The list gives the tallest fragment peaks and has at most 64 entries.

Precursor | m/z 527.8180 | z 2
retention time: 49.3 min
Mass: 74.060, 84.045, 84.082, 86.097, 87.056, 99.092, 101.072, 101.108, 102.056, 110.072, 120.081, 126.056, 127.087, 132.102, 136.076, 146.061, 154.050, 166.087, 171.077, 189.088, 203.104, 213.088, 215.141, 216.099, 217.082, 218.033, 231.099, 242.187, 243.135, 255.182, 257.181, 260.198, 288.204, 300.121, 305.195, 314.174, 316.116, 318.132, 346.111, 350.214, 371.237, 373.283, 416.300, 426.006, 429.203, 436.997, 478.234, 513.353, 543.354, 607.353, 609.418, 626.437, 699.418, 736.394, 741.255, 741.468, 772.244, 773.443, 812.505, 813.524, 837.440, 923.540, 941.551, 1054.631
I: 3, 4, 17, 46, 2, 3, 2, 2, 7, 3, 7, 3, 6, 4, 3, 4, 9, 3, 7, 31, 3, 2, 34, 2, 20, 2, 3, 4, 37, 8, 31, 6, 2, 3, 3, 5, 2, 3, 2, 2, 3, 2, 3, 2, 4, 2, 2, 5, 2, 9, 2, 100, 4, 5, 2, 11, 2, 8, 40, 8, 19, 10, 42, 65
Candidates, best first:
* LEADPIKRI [99%]
Elemental formula: C47H83N13O14 | Calculated mass: 1053.6182 Da | Intensity explained: 64% | Bonds covered: 7 of 8 | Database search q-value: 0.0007 | Source protein: Inactive tyrosine-protein kinase PRAG1 (PRAG1, Q86YV5) | Protein positions: 1308-1316 | Organism: Homo sapiens
Explained peaks:
  132.102 y1+
  288.204 y2+
  416.300 y3+
  626.437 y5+
  741.468 y6+
  371.237 y6++
  812.505 y7+
  941.551 y8+
  243.135 b2+
  314.174 b3+
  429.203 b4+
  923.540 b8+
  609.418 y5-NH3+
  215.141 a2+
  1054.631 parent+
  213.088 internal DP
  242.187 internal IK
  316.116 internal EAD
  84.045 immonium E-H2O
  84.082 immonium K-NH3
  86.097 immonium L/I
  101.108 immonium K
  102.056 immonium E

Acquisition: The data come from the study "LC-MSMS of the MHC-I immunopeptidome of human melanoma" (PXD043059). Organism of origin: Homo sapiens. Experimental condition: extract: MHC class I immunoprecipitated peptides. No protease was added before measurement. Measurements were performed with orbitrap as the instrument.